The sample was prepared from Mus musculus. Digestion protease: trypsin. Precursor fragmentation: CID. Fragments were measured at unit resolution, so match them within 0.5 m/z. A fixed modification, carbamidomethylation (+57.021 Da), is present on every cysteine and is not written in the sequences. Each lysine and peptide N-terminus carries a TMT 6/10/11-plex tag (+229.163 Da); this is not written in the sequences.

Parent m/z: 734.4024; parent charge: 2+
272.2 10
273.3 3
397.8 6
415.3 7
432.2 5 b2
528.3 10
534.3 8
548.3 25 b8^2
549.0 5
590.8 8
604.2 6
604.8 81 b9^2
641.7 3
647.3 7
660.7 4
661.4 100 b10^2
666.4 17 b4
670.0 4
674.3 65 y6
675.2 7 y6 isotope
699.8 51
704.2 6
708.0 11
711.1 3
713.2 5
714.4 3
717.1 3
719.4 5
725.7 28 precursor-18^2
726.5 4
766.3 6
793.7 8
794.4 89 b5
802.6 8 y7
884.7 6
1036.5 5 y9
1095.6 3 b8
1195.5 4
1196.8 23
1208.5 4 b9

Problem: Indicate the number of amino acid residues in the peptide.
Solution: It has 11 residues.

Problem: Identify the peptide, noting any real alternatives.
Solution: MAPHQPGFILQ
Chance of being right: 99%

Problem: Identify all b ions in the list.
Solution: b2, b4, b5, b8, b9 and b10.

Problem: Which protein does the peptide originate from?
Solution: Vacuolar protein sorting-associated protein 37B (Vps37b, Q8R0J7), residues 275 to 285.

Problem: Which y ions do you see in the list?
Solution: y6, y7 and y9.